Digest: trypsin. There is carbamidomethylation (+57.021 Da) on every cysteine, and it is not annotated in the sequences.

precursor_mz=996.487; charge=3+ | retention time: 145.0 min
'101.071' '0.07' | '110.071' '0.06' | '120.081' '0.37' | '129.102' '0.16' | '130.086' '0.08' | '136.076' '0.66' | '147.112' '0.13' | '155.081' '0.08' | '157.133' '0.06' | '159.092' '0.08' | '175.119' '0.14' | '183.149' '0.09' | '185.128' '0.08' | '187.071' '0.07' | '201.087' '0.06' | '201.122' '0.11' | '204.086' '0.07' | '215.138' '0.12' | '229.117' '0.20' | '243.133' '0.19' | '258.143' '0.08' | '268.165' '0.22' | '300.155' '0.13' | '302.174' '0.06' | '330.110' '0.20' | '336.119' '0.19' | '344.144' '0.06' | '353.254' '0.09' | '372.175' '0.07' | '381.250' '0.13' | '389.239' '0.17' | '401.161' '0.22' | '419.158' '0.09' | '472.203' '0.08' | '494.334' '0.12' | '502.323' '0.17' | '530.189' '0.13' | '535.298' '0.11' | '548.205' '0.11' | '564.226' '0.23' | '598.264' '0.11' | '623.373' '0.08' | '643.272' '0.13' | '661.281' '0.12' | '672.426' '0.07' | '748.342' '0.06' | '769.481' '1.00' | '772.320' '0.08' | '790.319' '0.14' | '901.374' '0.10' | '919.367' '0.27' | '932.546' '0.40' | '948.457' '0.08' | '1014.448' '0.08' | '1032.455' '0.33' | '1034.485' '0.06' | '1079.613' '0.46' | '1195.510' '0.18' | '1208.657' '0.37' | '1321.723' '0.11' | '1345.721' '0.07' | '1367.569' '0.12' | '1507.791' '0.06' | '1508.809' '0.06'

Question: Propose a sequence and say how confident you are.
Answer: EM[Oxidation]AAELEELYGDIDALEFYPGLLLEK (0.99)

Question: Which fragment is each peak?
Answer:
* 769.481 = y7
* 136.076 = imm. Y
* 1079.613 = y9
* 932.546 = y8
* 1208.657 = y10
* 120.081 = imm. F
* 1032.455 = b9
* 919.367 = b8
* 268.165 = int(PGL)
* 229.117 = int(DI)
* 330.110 = b3-H2O
* 243.133 = int(EL)
* 336.119 = int(YGD)
* 1195.510 = b10
* 389.239 = y3
* 502.323 = y4
* 129.102 = y1-H2O
* 790.319 = b7
* 381.250 = int(PGLL)
* 530.189 = b5-H2O
* 643.272 = b6-H2O
* 147.112 = y1
* 300.155 = int(IDA)
* 661.281 = b6
* 494.334 = int(PGLLL)
* 215.138 = int(EL-CO)
* 1367.569 = b12
* 548.205 = b5
* 201.122 = int(DI-CO)
* 1321.723 = y11
* 901.374 = b8-H2O
* 419.158 = b4
* 1014.448 = b9-H2O
* 155.081 = int(PG)
* 623.373 = int(PGLLLE)
* 185.128 = int(AL)
* 772.320 = b7-H2O
* 130.086 = y1-NH3
* 258.143 = y2-H2O
* 672.426 = y6
* 187.071 = int(DA)
* 372.175 = int(ELE)
* 344.144 = int(DID)
* 1507.791 = y13
* 157.133 = int(AL-CO)
* 201.087 = int(AE)

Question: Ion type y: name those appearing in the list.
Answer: y1, y3, y4, y6, y7, y8, y9, y10, y11 and y13.